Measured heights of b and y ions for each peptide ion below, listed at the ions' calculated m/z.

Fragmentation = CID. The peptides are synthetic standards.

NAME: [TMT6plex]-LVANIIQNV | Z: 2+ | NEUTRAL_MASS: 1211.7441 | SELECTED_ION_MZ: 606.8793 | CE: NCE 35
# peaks
232.129, 21 y2+; 343.254, 17 b1+; 360.188, 27 y3+; 442.323, 8 b2+; 473.272, 21 y4+; 513.360, 34 b3+;
586.356, 15 y5+; 627.403, 7 b4+; 700.399, 4 y6+; 740.487, 45 b5+; 771.436, 4 y7+; 853.571, 100 b6+;
870.504, 3 y8+; 981.629, 68 b7+; 1095.672, 1 b8+

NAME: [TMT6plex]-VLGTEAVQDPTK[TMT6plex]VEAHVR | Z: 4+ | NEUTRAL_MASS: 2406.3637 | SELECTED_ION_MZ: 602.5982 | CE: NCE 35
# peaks
329.239, 2 b1+; 356.556, 12 y7+++; 411.246, 2 y3+; 422.589, 50 y9+++; 442.323, 3 b2+; 460.931, 4 y10+++;
482.283, 5 y4+; 499.344, 4 b3+; 503.618, 12 y11+++; 534.330, 4 y7++; 536.640, 13 y12+++; 560.319, 9 y13+++;
584.854, 3 y8++; 611.326, 6 y5+; 633.380, 93 y9++; 637.016, 1 y15+++; 690.893, 76 y10++; 710.394, 6 y6+;
712.068, 5 b16+++; 729.434, 29 b5+; 745.091, 5 b17+++; 754.923, 100 y11++; 800.472, 53 b6+; 804.457, 17 y12++;
839.976, 7 y13++; 849.496, 1 b12++; 899.030, 4 b13++; 899.540, 22 b7+; 963.551, 1 b14++; 1027.599, 2 b8+;
1142.625, 11 b9+

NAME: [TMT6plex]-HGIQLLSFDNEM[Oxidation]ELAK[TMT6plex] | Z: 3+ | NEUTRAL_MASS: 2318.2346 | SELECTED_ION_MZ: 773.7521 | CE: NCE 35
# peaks
333.200, 11 b4++; 367.229, 3 b1+; 376.276, 66 y1+; 389.742, 22 b5++; 418.741, 4 y5++; 424.251, 3 b2+;
446.284, 8 b6++; 447.313, 84 y2+; 483.262, 3 y6++; 489.800, 11 b7++; 537.335, 11 b3+; 540.284, 11 y7++;
560.397, 45 y3+; 563.335, 1 b8++; 597.797, 4 y8++; 620.848, 15 b9++; 665.393, 14 b4+; 671.332, 11 y9++;
677.869, 5 b10++; 689.440, 29 y4+; 714.848, 10 y10++; 742.391, 66 b11++; 778.477, 5 b5+; 815.908, 32 b12++;
827.932, 3 y12++; 836.475, 26 y5+; 880.430, 77 b13++; 891.561, 29 b6+; 936.972, 100 b14++; 948.503, 4 y14++;
965.518, 8 y6+; 972.490, 95 b15++; 977.014, 5 y15++; 978.593, 11 b7+; 1079.560, 10 y7+; 1125.662, 7 b8+;
1194.587, 8 y8+; 1240.689, 10 b9+; 1341.656, 3 y9+; 1354.732, 3 b10+; 1428.688, 4 y10+; 1483.774, 3 b11+

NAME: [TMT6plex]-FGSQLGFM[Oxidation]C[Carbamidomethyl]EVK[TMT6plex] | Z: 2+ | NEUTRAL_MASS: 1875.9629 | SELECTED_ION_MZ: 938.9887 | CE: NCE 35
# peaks
376.276, 100 y1+; 475.344, 50 y2+; 649.351, 100 b4+; 762.435, 100 b5+; 819.456, 50 b6+; 966.525, 50 b7+;
1115.543, 100 y7+; 1501.702, 50 b11+

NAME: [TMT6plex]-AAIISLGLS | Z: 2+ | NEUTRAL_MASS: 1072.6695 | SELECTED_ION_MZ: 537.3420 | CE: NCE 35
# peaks
276.155, 1 y3+; 389.239, 1 y4+; 476.271, 2 y5+; 485.328, 100 b3+; 598.413, 2 b4+; 685.445, 2 b5+;
798.529, 3 b6+; 855.550, 12 b7+

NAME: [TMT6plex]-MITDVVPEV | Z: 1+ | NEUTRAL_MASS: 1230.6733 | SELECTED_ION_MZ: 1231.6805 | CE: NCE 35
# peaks
474.295, 3 b2+; 575.342, 2 b3+; 690.369, 33 b4+; 789.438, 42 b5+; 888.506, 100 b6+; 985.559, 1 b7+;
1114.602, 10 b8+

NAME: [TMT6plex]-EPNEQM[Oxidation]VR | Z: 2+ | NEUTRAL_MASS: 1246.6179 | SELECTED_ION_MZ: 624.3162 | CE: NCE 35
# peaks
274.187, 4 y2+; 359.213, 87 b1+; 396.687, 1 y6++; 421.223, 3 y3+; 445.213, 5 y7++; 456.266, 11 b2+;
549.281, 58 y4+; 570.308, 19 b3+; 678.324, 4 y5+; 699.351, 54 b4+; 792.367, 2 y6+; 827.410, 22 b5+;
889.420, 100 y7+; 974.445, 12 b6+; 1073.513, 11 b7+

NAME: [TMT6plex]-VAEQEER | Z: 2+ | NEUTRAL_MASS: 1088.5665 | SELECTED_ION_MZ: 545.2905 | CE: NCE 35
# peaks
175.119, 16 y1+; 304.162, 70 y2+; 329.239, 14 b1+; 400.276, 11 b2+; 433.204, 2 y3+; 529.318, 37 b3+;
561.263, 18 y4+; 657.377, 21 b4+; 690.305, 5 y5+; 761.342, 28 y6+; 786.419, 100 b5+; 915.462, 30 b6+

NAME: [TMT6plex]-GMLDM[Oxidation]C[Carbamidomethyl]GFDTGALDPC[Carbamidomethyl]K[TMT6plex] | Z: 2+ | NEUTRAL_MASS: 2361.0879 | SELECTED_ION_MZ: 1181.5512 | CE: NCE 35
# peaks
376.276, 6 y1+; 418.232, 1 b2+; 531.316, 3 b3+; 536.306, 3 y2+; 633.359, 100 y3+; 646.343, 21 b4+;
748.386, 6 y4+; 861.470, 3 y5+; 932.507, 1 y6+; 989.529, 3 y7+; 1090.576, 20 y8+; 1157.499, 3 b8+;
1205.603, 1 y9+; 1272.526, 16 b9+; 1373.574, 1 b10+; 1409.693, 3 y11+; 1501.632, 3 b12+; 1614.716, 4 b13+;
1716.759, 4 y13+; 1729.743, 44 b14+

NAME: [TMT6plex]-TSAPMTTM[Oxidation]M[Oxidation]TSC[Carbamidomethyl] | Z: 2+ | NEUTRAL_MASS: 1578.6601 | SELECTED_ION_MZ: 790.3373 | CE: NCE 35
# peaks
266.081, 9 y2+; 331.218, 5 b1+; 367.128, 7 y3+; 418.250, 18 b2+; 489.287, 100 b3+; 514.164, 12 y4+;
661.199, 13 y5+; 717.380, 41 b5+; 762.247, 14 y6+; 818.428, 14 b6+; 863.294, 27 y7+; 919.476, 16 b7+;
1066.511, 27 b8+; 1091.388, 96 y9+; 1162.425, 8 y10+; 1213.546, 19 b9+; 1249.457, 4 y11+; 1314.594, 24 b10+;
1401.626, 10 b11+

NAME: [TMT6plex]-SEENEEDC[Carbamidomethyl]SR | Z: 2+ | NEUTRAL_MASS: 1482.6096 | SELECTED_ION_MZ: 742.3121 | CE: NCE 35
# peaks
262.151, 2 y2+; 317.202, 5 b1+; 422.182, 54 y3+; 446.245, 15 b2+; 455.172, 2 y7++; 519.693, 2 y8++;
537.209, 27 y4+; 575.287, 21 b3+; 584.215, 5 y9++; 666.251, 26 y5+; 689.330, 34 b4+; 818.373, 35 b5+;
909.337, 23 y7+; 947.416, 43 b6+; 1038.379, 17 y8+; 1062.443, 100 b7+; 1222.473, 7 b8+; 1309.505, 3 b9+

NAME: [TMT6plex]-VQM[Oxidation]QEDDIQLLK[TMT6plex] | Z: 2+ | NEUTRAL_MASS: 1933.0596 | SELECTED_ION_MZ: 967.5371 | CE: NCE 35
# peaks
376.276, 4 y1+; 457.297, 2 b2+; 489.360, 2 y2+; 602.444, 2 y3+; 604.333, 9 b3+; 730.502, 4 y4+;
732.391, 11 b4+; 958.613, 68 y6+; 976.461, 55 b6+; 1073.640, 45 y7+; 1091.488, 100 b7+; 1202.683, 23 y8+;
1204.572, 26 b8+; 1330.742, 19 y9+; 1332.630, 28 b9+; 1445.714, 30 b10+; 1477.777, 13 y10+; 1558.798, 51 b11+;
1605.836, 15 y11+

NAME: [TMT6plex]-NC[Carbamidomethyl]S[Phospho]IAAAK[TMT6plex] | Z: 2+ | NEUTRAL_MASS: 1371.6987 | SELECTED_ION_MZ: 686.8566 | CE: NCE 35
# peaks
344.213, 21 b1+; 376.276, 56 y1+; 435.238, 2 y6++; 447.313, 49 y2+; 504.244, 29 b2+; 515.254, 4 y7++;
518.350, 49 y3+; 589.387, 100 y4+; 671.242, 12 b3+; 702.471, 74 y5+; 784.326, 3 b4+; 855.363, 26 b5+;
869.469, 7 y6+; 926.400, 22 b6+; 997.438, 20 b7+; 1029.500, 4 y7+

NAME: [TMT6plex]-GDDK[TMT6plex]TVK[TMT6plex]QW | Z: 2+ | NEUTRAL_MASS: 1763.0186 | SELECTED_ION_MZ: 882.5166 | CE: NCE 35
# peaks
287.192, 1 b1+; 402.219, 17 b2+; 445.768, 2 y5++; 517.246, 41 b3+; 624.397, 100 y6++; 681.911, 60 y7++;
690.414, 18 y3+; 716.442, 58 b7++; 739.424, 8 y8++; 780.472, 76 b8++; 789.482, 44 y4+; 890.530, 5 y5+;
975.551, 5 b5+; 1074.620, 11 b6+; 1247.788, 45 y6+; 1362.815, 20 y7+; 1431.877, 2 b7+